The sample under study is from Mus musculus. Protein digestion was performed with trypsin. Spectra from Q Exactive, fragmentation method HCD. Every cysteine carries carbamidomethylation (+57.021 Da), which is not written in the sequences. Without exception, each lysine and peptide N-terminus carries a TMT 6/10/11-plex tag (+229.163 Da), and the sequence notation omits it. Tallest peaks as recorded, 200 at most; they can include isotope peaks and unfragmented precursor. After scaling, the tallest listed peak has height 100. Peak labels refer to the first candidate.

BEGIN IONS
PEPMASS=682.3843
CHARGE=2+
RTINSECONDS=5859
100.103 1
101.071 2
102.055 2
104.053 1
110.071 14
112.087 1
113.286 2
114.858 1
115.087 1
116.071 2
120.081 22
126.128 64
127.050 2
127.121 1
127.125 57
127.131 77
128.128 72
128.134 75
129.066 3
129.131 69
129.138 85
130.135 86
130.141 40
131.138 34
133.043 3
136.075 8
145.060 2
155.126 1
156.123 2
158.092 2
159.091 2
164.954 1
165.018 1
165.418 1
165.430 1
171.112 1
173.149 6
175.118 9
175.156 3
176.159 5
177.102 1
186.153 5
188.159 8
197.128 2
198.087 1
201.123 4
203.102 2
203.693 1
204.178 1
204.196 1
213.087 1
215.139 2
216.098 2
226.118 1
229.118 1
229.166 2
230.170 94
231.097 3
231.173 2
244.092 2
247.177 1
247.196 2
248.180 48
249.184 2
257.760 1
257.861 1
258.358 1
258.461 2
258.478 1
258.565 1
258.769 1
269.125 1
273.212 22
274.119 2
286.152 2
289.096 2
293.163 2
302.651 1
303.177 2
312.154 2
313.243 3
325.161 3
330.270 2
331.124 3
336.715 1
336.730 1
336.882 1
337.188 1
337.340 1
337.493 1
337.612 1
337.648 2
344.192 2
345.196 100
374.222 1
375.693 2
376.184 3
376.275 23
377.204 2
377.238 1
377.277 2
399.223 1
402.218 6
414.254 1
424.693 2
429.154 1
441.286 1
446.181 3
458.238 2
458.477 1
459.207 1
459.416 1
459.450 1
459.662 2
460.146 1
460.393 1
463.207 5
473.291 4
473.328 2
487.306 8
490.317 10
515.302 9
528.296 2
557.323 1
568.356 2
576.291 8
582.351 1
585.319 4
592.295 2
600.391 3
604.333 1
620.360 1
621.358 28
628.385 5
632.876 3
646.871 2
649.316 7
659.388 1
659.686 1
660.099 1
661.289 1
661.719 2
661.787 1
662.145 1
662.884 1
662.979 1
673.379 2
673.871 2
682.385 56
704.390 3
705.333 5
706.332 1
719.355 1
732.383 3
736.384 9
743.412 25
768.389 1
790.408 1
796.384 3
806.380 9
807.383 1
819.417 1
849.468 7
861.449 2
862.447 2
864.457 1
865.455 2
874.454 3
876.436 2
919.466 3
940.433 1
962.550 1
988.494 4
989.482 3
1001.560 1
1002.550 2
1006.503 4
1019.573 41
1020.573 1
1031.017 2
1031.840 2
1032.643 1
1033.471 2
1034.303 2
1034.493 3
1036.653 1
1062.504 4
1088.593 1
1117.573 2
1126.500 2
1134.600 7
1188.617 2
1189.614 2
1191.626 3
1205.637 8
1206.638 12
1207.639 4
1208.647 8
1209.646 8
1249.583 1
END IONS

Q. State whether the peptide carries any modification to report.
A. Yes, it has deamidation on N1.

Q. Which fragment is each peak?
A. b1 at 345.196, intact tag at 230.170, tag reporter at 130.135, tag reporter at 129.138, tag reporter at 127.131, tag reporter at 128.134, tag reporter at 128.128, tag reporter at 129.131, tag reporter at 126.128, tag reporter at 127.125, precursor++ at 682.385, y7 at 1019.573, tag reporter at 130.141, tag reporter at 131.138, y3 at 621.358, b5 at 743.412, y1 at 376.275, y2 at 490.317, y4 at 736.384, b3 at 515.302, a3 at 487.306, y5 at 849.468, b2 at 402.218, b4 at 628.385, b7 at 988.494, y2-NH3 at 473.291, a4 at 600.391, b6 at 874.454, y7-NH3 at 1002.550, intact tag isotope at 231.173, precursor-H2O++ at 673.379, y1 isotope at 377.277, precursor-NH3++ at 673.871, y3-NH3 at 604.333, internal GLLD at 399.223, y7-H2O at 1001.560, y6 at 962.550, imm(M) at 104.053, tag reporter at 127.121, y7 isotope at 1020.573, y4-NH3 at 719.355, a2 at 374.222

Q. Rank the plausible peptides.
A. N(+0.98)GLLDMNK
Reliability: confident, 99%

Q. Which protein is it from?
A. ERI1 exoribonuclease 3 (Eri3, Q8C460), residues 289 to 296.

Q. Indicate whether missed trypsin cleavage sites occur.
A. No, none.